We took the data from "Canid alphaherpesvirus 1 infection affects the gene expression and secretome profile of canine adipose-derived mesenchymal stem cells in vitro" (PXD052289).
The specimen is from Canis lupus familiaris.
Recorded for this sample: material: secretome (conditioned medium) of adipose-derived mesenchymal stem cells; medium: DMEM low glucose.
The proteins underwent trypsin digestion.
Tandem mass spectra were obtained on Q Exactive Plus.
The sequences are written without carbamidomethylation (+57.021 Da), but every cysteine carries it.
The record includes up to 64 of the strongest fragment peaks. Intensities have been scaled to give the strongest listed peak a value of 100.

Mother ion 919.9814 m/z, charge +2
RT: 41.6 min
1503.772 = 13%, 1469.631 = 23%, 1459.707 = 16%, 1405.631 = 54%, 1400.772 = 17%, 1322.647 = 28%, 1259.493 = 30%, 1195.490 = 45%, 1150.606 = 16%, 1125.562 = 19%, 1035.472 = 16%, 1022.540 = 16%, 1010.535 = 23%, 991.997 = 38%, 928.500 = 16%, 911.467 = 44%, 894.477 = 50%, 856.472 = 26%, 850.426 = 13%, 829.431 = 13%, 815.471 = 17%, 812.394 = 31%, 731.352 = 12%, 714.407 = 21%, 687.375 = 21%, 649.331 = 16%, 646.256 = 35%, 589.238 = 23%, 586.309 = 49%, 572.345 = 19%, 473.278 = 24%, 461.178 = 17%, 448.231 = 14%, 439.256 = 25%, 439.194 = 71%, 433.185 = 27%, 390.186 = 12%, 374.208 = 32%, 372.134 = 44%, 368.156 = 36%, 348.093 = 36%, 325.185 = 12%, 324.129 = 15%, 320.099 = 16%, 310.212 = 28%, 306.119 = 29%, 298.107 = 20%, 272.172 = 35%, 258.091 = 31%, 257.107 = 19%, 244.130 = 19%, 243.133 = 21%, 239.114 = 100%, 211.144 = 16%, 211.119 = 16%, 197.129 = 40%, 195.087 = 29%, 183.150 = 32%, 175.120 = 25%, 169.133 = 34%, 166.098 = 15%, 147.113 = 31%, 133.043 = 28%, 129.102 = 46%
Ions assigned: y(3) (390.186); y(5) (586.309); y(6) (714.407); y(7) (829.431); y(8) (928.500); y(12) (1400.772); b(2) (239.114); b(3) (368.156); b(4) (439.194); b(6) (649.331); b(7) (812.394); b(8) (911.467); b(9) (1010.535); b(10) (1125.562); a(2) (211.119); internal-PVL (310.212); internal-PLY (374.208); internal-PVLE (439.256); internal-PLYV (473.278); internal-PLYVV (572.345); internal-PLYVVD (687.375)
Peptide candidates:
  HTEAPLYVVDKPVLEE | 99%
Modified residues: none
Formula: C84H131N19O27
Calculated mass: 1837.9462 Da
Matched intensity: 36%
Bond coverage: 10 of 15
Taxon: Canis lupus